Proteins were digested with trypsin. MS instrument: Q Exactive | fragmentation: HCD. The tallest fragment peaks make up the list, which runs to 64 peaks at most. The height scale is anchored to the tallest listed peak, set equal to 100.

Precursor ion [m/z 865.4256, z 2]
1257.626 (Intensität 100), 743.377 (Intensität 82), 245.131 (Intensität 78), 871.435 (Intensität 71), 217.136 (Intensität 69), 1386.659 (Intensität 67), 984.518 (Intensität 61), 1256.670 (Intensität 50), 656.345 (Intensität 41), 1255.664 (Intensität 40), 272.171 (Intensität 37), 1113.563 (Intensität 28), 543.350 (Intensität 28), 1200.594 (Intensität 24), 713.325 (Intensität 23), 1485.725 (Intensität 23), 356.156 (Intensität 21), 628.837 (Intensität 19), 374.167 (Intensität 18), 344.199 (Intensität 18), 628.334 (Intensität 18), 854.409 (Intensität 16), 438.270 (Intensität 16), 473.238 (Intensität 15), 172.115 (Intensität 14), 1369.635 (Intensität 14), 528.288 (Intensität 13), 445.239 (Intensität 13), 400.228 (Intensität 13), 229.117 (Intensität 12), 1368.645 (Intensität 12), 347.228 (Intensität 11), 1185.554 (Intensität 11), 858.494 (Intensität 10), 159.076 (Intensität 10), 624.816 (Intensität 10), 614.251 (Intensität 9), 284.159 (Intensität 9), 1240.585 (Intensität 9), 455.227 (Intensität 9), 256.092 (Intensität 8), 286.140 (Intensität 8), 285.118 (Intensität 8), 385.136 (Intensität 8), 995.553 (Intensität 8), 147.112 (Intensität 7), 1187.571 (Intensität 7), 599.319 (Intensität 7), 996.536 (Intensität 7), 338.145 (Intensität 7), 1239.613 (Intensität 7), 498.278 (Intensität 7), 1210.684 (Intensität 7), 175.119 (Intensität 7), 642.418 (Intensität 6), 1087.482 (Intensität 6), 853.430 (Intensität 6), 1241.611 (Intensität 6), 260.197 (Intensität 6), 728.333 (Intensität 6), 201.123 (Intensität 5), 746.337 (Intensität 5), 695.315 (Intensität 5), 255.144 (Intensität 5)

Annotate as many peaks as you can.
- y1+, 175.119
- y2+, 272.171
- y3+, 400.228
- y4+, 528.288
- y5+, 599.319
- y6+, 656.345
- y7+, 743.377
- y8+, 871.435
- y9+, 984.518
- y10+, 1113.563
- y11+, 1200.594
- y13+, 1386.659
- y14+, 1485.725
- b2+, 245.131
- b3+, 344.199
- b4+, 473.238
- b7+, 746.337
- y2-NH3+, 255.144
- y8-H2O+, 853.430
- y8-NH3+, 854.409
- y12-H2O+, 1239.613
- y12-NH3+, 1240.585
- y13-H2O+, 1368.645
- y13-NH3+, 1369.635
- b4-H2O+, 455.227
- b7-H2O+, 728.333
- a2+, 217.136
- VE-CO internal, 201.123
- VE internal, 229.117
- VEG internal, 286.140

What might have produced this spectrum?
MLVEGSELQSGAQQPR
Assignment confidence: 0.90
Likely interfering peptide: SAASGVPYHSEVPVSLK [z=2] - y1+ 147.112, b2+ 159.076, y2+ 260.197, y3+ 347.228, b5+ 374.167, y5+ 543.350, y6+ 642.418, y8+ 858.494, y9+ 995.553, b12+ 1185.554, y11+ 1255.664